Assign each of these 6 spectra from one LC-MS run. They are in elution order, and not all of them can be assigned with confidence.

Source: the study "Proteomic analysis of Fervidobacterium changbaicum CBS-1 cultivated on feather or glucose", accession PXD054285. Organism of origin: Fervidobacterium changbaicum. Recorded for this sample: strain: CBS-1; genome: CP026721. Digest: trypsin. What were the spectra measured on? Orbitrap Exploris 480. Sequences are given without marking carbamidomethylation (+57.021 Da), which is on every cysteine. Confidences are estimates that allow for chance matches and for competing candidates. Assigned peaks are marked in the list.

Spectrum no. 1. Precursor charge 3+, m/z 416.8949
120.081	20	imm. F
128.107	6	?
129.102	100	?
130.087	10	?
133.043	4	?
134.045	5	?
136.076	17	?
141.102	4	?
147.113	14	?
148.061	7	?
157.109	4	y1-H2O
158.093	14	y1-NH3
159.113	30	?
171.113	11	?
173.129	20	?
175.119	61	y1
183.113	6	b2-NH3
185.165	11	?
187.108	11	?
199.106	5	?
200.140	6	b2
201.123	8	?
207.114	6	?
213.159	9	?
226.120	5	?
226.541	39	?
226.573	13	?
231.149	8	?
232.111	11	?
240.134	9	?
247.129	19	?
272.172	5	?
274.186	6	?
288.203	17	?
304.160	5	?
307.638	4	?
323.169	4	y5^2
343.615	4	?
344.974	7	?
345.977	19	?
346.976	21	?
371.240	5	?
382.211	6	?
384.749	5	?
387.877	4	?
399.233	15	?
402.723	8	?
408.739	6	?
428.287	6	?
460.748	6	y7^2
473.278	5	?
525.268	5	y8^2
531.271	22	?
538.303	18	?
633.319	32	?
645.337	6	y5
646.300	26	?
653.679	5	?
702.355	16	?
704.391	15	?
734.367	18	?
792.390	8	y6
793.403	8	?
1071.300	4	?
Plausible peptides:
1) AKEKFNLQDR (0.75)

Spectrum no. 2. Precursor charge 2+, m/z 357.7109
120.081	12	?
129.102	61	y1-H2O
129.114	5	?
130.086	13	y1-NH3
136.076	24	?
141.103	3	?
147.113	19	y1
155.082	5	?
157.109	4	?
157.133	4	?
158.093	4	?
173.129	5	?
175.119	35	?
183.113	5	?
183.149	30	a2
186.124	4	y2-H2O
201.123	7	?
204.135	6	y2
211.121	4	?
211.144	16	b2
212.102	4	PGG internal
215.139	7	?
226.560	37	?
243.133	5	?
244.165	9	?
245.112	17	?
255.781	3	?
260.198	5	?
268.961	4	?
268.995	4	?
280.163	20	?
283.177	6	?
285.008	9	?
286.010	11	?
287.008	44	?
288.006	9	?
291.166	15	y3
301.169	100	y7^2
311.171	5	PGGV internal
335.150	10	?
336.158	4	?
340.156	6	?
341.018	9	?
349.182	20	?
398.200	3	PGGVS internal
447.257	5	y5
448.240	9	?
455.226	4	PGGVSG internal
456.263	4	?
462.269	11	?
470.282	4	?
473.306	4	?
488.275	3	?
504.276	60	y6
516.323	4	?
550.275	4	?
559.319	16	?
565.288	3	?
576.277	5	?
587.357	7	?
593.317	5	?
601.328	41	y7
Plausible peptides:
1) LPGGVSGK (0.95)
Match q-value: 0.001

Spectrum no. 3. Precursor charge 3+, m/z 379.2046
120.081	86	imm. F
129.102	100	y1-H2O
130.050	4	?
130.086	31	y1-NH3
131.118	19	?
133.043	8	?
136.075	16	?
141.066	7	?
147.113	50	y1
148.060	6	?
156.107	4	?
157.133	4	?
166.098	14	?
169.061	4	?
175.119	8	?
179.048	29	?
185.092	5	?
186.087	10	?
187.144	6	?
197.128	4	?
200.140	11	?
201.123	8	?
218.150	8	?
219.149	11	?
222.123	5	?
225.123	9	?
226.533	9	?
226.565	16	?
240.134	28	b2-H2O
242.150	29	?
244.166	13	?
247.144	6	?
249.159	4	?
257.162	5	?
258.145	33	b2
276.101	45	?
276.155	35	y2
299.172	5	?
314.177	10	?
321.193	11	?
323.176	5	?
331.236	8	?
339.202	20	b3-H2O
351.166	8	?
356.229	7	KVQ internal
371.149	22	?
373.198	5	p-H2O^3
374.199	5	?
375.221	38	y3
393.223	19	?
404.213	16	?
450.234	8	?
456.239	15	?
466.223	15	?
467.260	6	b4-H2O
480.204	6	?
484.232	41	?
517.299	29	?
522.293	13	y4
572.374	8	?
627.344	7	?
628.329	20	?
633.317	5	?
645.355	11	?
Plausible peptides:
1) EKVQEFVEK (0.90)
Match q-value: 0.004

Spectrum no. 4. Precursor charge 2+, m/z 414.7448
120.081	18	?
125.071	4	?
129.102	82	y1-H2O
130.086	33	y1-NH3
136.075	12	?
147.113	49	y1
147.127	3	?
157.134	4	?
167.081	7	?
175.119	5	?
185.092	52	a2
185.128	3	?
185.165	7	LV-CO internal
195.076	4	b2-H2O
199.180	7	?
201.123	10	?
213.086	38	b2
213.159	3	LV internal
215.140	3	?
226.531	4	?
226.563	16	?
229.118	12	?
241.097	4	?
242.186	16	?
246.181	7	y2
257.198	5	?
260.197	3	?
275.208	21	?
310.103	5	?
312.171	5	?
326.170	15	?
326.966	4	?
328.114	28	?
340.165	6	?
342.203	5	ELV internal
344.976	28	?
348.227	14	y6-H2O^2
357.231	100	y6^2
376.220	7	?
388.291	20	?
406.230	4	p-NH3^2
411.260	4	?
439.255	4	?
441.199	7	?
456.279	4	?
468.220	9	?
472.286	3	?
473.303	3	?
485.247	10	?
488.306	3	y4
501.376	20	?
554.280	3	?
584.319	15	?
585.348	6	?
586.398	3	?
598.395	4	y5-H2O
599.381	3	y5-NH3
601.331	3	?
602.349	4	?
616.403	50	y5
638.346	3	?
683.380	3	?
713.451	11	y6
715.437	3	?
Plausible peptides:
1) DPKELVK (0.60)

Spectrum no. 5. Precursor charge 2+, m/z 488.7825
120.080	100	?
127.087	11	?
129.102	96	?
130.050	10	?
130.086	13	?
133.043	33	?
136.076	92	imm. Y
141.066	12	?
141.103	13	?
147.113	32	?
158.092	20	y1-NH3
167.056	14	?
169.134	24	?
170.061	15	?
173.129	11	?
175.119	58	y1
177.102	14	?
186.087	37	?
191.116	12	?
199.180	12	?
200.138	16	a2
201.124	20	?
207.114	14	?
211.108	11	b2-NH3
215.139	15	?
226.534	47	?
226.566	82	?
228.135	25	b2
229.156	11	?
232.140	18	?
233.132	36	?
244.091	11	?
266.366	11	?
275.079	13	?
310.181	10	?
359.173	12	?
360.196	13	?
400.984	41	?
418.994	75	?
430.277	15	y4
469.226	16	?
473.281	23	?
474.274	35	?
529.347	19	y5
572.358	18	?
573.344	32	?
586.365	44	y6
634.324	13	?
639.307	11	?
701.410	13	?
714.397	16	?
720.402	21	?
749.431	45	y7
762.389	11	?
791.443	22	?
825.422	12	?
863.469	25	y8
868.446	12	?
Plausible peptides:
1) INYGVAAIR (0.95)
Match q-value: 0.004

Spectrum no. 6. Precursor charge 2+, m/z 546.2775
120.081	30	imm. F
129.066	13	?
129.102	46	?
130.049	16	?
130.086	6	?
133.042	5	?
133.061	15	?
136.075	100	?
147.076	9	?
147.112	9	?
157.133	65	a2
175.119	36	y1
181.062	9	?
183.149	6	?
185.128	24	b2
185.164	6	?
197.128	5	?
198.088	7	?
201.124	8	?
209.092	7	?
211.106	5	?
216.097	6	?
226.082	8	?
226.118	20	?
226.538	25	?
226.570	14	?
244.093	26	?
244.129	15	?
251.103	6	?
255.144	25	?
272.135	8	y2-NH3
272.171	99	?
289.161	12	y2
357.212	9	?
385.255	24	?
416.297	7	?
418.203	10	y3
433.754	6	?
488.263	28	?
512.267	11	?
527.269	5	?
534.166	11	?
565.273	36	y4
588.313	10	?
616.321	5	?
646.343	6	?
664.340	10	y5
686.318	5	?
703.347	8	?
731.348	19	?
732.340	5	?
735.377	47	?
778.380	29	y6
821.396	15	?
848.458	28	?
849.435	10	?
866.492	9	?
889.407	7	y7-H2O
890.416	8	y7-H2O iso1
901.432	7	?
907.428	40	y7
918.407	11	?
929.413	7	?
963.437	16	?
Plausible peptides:
1) AIENVFENR (0.99)
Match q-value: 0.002